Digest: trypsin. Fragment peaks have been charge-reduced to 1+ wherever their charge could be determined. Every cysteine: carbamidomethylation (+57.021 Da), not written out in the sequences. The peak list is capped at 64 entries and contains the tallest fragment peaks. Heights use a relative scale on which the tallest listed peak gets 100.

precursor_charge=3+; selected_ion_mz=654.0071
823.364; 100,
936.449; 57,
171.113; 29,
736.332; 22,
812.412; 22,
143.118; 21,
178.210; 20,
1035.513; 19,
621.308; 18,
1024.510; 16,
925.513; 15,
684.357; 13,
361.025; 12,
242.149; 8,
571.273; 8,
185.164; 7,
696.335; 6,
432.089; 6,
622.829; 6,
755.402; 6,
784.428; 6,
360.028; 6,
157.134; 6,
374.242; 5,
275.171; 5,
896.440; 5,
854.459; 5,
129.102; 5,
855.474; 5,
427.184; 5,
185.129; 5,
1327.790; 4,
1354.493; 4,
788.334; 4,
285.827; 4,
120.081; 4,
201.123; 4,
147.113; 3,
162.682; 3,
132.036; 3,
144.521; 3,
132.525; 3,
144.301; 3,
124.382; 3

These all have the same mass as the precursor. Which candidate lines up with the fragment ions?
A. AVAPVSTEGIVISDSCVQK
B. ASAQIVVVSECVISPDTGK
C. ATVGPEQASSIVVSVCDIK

It is A, AVAPVSTEGIVISDSCVQK. Looking at matched b and y ions, we get 13 for A, 1 for B and 1 for C.

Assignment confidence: 0.99
Fragment assignments: 129.102 -> y1-H2O; 143.118 -> a2; 147.113 -> y1; 171.113 -> b2; 201.123 -> int. IS; 242.149 -> b3; 275.171 -> y2; 374.242 -> y3; 571.273 -> int. PVSTEG; 621.308 -> y5; 736.332 -> y6; 755.402 -> b8; 784.428 -> a9; 812.412 -> b9; 823.364 -> y7; 925.513 -> b10; 936.449 -> y8; 1035.513 -> y9